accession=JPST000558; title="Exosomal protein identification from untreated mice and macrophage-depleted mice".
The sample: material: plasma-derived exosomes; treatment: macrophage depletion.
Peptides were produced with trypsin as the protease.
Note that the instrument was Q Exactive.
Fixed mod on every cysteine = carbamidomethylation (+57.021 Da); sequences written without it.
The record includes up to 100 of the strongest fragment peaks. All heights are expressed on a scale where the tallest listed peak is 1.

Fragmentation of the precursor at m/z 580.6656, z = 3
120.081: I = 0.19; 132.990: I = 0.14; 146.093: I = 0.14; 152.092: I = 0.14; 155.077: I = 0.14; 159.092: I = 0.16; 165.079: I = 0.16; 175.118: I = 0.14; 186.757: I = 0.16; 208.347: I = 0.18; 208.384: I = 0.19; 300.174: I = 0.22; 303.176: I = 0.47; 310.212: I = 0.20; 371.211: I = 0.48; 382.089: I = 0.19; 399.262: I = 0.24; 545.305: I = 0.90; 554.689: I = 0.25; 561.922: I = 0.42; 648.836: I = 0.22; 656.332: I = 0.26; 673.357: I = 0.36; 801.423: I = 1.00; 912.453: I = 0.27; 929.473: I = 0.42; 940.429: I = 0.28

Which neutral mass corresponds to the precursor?
Applying (m/z − 1.00728) × 3 yields 1738.975 Da.

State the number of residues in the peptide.
The peptide is 14 residues long.

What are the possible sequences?
1. LWALLTIQQQLEQR	99%

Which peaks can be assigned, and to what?
y2++ at 152.092; imm(W) at 159.092; y1 at 175.118; b2 at 300.174; y2 at 303.176; b3 at 371.211; internal ALLT at 399.262; y4 at 545.305; y5-NH3 at 656.332; y5 at 673.357; y6 at 801.423; y7-NH3 at 912.453; y7 at 929.473

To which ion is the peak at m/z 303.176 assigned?
The ion y2 accounts for m/z 303.176: the last 2 residues (QR), charge 1+.

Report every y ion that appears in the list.
y1, y2, y4, y5, y6 and y7.

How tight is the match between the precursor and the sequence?
Computed m/z 580.6649, giving +1.1 ppm error.